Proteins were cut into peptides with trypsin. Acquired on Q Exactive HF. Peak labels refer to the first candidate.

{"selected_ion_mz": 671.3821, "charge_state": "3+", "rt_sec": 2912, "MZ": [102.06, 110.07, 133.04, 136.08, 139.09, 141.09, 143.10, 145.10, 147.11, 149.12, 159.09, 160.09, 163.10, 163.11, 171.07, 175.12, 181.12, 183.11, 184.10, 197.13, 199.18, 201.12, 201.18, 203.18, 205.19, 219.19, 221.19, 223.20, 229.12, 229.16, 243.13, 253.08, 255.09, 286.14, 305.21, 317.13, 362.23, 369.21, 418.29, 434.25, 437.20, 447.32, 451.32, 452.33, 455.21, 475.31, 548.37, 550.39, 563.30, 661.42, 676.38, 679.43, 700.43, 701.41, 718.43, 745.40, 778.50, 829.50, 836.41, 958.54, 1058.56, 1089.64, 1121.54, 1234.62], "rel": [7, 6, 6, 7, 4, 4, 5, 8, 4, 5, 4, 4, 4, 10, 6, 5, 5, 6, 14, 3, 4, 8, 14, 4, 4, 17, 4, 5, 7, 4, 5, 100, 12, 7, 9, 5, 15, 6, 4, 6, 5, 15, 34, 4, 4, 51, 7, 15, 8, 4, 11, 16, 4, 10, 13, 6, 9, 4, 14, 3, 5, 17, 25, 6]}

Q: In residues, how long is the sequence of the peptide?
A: 12 residues long.

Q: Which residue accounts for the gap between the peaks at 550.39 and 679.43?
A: gap=129.04; residue=glutamate (E); residue mass=129.04

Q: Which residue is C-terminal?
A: Lysine [K].

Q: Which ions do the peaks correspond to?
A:
* 451.32 = y1
* 550.39 = y2
* 679.43 = y3
* 778.50 = y4
* 434.25 = b1
* 563.30 = b2
* 676.38 = b3
* 836.41 = b4
* 1121.54 = b7
* 1234.62 = b8
* 661.42 = y3-H2O
* 286.14 = IGD internal
* 102.06 = immonium E
* 133.04 = immonium C(cam)
* 305.21 = intact tag

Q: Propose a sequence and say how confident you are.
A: (+304.21)-EELC(+57.02)IGDIVEVK(+304.21) [0.99]